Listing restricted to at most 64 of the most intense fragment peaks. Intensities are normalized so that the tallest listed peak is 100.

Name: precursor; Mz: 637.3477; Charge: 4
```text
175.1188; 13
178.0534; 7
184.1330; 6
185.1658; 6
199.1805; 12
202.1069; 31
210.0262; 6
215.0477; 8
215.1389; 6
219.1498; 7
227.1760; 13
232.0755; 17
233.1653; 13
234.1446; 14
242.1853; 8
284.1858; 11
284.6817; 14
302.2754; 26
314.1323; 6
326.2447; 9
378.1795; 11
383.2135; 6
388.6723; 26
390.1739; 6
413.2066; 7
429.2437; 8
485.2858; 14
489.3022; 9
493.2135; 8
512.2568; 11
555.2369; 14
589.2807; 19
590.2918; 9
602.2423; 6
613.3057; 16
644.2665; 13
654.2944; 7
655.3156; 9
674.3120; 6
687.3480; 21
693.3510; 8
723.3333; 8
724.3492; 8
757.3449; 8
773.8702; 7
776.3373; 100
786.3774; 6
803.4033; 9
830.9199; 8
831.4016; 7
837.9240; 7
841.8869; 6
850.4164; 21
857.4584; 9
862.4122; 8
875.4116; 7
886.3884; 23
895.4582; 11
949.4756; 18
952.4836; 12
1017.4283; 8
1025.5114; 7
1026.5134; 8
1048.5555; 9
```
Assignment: GVLKVFLENVIRDSVTYTEHAR
Match confidence: 90%
Molecular formula: C114H184N32O34
Precursor mass error: -1.4 ppm
Explained intensity: 10%
Cleavages seen: 7 of 21
Neutral mass: 2545.362 Da
Peaks accounted for: [(175.1188, "y(1)"), (383.2135, "y(3)"), (512.2568, "y(4)"), (613.3057, "y(5)"), (830.9199, "y(14)(2+)"), (895.4582, "y(15)(2+)"), (1025.5114, "y(17)(2+)"), (242.1853, "a(3)")]

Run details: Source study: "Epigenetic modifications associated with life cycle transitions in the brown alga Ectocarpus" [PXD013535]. Source organism: Ectocarpus siliculosus. Recorded for this sample: strain: Ec32; material: histones from isolated nuclei; extract: acid-extracted histones, SDS-PAGE gel band, protease digest. Digestion was done with trypsin. Spectra were recorded on Q Exactive HF-X using HCD fragmentation.